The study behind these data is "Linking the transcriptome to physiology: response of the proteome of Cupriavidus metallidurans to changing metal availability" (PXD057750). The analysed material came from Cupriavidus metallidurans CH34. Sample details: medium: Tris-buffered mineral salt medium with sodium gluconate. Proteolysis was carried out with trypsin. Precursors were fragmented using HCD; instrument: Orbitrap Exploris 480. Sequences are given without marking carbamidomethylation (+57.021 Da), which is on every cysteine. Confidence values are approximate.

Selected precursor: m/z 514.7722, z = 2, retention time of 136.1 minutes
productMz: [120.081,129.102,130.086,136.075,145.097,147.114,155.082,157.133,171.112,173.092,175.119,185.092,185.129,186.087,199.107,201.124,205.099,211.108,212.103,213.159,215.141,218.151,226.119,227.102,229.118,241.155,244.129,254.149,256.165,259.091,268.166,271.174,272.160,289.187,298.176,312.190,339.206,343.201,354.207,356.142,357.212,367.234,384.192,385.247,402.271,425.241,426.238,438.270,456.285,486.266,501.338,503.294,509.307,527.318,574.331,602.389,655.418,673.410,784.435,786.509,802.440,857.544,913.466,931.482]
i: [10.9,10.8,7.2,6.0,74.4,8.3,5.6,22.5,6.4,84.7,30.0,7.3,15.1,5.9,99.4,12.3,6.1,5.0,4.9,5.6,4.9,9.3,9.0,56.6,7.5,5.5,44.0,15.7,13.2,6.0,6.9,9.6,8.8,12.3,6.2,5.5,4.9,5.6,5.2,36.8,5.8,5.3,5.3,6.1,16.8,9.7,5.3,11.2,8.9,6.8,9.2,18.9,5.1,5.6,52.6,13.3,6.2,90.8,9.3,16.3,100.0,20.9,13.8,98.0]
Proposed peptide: PEEVANTLR [very strong]
Modifications: none | Formula: C43H73N13O16 | Theoretical neutral mass: 1027.5298 Da | Intensity explained: 47% | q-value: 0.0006 | Source protein: 5-methyltetrahydropteroyltriglutamate-homocysteine methyltransferase (metE, Q1LD42) | Location: 287-295 | Precursor neutral mass: 1027.530 Da | Peptide ends: one end was not made by the enzyme | Order taken from the database: N6-L8
Annotated peaks: y1 (175.119) | y4 (503.294) | y5 (574.331) | y7 (802.440) | y8 (931.482) | b2 (227.102) | b3 (356.142) | y2-NH3 (271.174) | y4-NH3 (486.266) | y7-H2O (784.435) | y8-H2O (913.466) | a2 (199.107) | internal VA (171.112) | internal AN (186.087) | internal EV-CO (201.124) | internal EV-H2O (211.108) | internal TL (215.141) | internal EV (229.118) | internal EE (259.091)